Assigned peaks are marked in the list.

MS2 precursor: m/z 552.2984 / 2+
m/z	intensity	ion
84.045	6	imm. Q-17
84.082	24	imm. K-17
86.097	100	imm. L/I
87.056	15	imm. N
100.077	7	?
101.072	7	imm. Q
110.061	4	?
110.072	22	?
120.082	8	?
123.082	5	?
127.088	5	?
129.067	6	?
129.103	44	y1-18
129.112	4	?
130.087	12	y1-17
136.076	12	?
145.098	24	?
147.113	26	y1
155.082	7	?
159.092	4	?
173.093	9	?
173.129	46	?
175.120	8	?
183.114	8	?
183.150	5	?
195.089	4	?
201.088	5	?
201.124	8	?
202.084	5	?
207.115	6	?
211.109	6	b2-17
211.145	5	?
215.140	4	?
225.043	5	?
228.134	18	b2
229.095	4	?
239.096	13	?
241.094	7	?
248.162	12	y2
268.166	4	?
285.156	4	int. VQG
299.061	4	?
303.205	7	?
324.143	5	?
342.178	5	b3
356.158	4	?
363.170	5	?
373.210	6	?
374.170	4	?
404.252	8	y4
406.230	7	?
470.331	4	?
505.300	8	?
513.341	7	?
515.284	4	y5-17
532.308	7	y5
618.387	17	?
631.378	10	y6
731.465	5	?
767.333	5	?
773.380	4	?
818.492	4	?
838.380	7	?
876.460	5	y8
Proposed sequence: LNNMVQGVTK (99%)
Elemental formula: C46H82N14O15S
Calculated mass: 1102.5805 Da
Precursor error: +1.6 ppm
Intensity explained: 47%
Backbone bonds with an ion: 7 of 9
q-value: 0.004
Protein match: Large ribosomal subunit protein uL6 (rplF, A0A0K2G9V7)
Specificity: one end was not made by the enzyme

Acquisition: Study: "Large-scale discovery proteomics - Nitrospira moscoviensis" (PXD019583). Species: Nitrospira moscoviensis. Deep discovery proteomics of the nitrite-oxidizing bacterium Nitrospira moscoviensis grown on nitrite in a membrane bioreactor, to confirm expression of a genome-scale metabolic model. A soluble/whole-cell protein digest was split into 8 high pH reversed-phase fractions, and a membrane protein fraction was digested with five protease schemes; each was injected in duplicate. Sample details: strain: M-1; genome: NZ_CP011801.1; material: cells; medium: NOB mineral salts medium with nitrite; setting: membrane bioreactor, steady state; extract: membrane protein fraction (DDM solubilised). Proteins were subjected to digestion with trypsin. Measurements were performed with Q Exactive as the instrument.